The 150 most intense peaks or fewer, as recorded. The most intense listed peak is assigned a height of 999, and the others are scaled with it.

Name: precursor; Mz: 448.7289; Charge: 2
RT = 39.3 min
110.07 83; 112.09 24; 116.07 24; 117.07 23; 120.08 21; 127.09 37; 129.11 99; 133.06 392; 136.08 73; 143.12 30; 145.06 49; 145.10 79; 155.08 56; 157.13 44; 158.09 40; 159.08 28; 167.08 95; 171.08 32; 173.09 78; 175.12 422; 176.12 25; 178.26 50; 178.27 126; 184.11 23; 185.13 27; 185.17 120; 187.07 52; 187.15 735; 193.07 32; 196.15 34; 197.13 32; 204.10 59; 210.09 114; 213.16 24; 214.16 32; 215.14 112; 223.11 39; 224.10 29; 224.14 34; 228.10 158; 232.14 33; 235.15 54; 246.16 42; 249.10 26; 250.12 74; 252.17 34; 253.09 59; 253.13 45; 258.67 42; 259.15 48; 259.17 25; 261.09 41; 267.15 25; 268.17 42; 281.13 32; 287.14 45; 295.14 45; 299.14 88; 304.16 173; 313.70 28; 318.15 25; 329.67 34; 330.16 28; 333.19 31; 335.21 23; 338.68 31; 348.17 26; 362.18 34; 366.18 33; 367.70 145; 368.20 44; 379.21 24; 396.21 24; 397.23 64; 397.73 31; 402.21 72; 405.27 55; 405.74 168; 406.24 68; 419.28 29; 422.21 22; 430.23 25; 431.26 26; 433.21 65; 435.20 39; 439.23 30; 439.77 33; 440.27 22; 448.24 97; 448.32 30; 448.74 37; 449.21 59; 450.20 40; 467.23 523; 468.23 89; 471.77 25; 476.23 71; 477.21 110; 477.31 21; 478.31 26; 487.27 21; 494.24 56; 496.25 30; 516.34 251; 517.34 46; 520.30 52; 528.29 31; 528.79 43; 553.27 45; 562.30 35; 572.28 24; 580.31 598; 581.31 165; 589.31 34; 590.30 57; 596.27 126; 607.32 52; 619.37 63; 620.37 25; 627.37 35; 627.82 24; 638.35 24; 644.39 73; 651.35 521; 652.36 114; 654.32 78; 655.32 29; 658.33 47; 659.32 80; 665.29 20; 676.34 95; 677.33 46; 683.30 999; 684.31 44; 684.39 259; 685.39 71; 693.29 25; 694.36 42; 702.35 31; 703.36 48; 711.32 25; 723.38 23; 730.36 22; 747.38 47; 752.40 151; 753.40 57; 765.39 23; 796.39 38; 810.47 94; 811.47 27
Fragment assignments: 175.12: y1, 304.16: y2, 467.23: y3, 580.31: y4, 651.35: y5, 752.40: y6, 145.06: b2, 430.23: b5, 158.09: y1-17, 287.14: y2-17, 449.21: y3-18, 562.30: y4-18, 367.70: y6-18^2, 228.10: b3-18, 299.14: b4-18, 117.07: a2, 112.09: immonium R-17, 136.08: immonium Y, 176.12: y1 13C, 368.20: y6-18^2 13C, 468.23: y3 13C, 581.31: y4 13C, 652.36: y5 13C, 753.40: y6 13C
Peptide call: GSTALYER
Estimated confidence: almost certain
Mods: none | Chemical formula: C38H61N11O14 | Theoretical neutral mass: 895.4399 Da | Explained intensity: 31% | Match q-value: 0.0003 | Protein match: Adenylate/guanylate cyclase protein (cyaH, Q2K8M7) | Protein positions: 307-314 | Species: Rhizobium etli | Neutral mass: 895.443 Da | Order taken from the database: G1-S2
Looks chimeric with: TLSYEER, charge 2, m/z 449.22; its peaks: 215.14: b2, 433.21: y3, 596.27: y4, 683.30: y5, 796.39: y6

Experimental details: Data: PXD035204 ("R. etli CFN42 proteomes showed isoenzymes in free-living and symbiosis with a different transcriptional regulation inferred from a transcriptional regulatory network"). Species of origin: Rhizobium etli CFN 42. The sample: strain: CFN42; material: bacteroids from root nodules; setting: symbiosis with Phaseolus vulgaris; time: 18 days post-inoculation. The peptides result from digestion with trypsin. Spectra were recorded on LTQ using HCD fragmentation.